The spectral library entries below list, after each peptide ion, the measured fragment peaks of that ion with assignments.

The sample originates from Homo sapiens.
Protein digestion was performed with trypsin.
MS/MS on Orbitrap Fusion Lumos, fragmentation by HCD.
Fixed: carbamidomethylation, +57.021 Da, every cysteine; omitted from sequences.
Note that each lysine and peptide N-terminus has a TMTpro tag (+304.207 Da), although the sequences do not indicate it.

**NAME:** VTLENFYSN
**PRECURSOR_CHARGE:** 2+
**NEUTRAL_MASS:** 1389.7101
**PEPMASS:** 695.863
110.071(1)
114.049(1)
116.978(1)
120.081(25) [immonium F]
123.643(1)
124.220(1)
125.023(1)
136.076(20) [immonium Y]
138.523(1)
147.536(1)
156.768(1)
158.145(1)
178.405(100)
178.412(26)
178.651(2)
179.048(3)
184.623(1)
197.817(1)
199.785(2)
202.082(1) [y2-H2O]
203.066(8) [y2-NH3]
207.561(1)
219.771(2)
220.092(11) [y2]
220.490(2)
223.107(3) [YS-CO internal]
226.082(3) [EN-H2O internal]
234.123(2)
244.093(1) [EN internal]
247.553(2)
251.102(3) [YS internal]
283.144(3)
353.072(2)
376.287(2) [a1]
383.155(2) [y3]
404.283(12) [b1]
451.319(2)
466.975(2)
487.320(3) [b2-H2O]
504.787(4)
505.331(10) [b2]
553.172(2)
555.464(1)
574.481(2)
600.406(2) [b3-H2O]
607.637(1)
618.378(2)
618.415(16) [b3]
652.391(2)
712.049(2)
712.933(2)
719.461(2) [a4]
737.359(4)
747.457(26) [b4]
813.222(2)
819.342(2)
833.501(3) [a5]
861.500(39) [b5]
929.463(3)
966.717(2)
980.573(6) [a6]
1008.567(15) [b6]
1047.851(2)
1086.940(2)
1171.627(3) [b7]
//
Chance of being right: 0.99

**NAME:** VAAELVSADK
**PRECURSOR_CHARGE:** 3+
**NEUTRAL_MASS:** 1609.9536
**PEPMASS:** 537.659
159.076(2) [SA internal]
159.112(1) [VS-CO internal]
169.097(1) [VS-H2O internal]
178.405(27)
178.412(8)
185.164(2)
187.107(2) [VS internal]
201.086(2) [AE internal]
230.170(4)
274.103(1) [SAD internal]
282.181(3)
283.676(1) [y2++]
305.214(3) [cleaved tag]
338.202(1)
376.287(2) [a1]
388.287(3)
404.282(10) [b1]
451.320(23) [y1]
475.320(12) [b2]
518.362(1) [a3]
534.285(2)
546.357(19) [b3]
548.336(1) [y2-H2O]
564.403(2)
565.343(2)
566.346(36) [y2]
616.361(1)
634.372(2)
637.383(18) [y3]
647.367(1)
647.404(5) [a4]
674.397(4)
675.399(100) [b4]
706.406(2) [y4-H2O]
718.404(2)
724.415(34) [y4]
733.442(2)
760.487(3) [a5]
787.483(2)
788.483(46) [b5]
823.484(3) [y5]
876.499(1)
887.551(3) [b6]
956.572(2) [b7-H2O]
//
Chance of being right: 0.99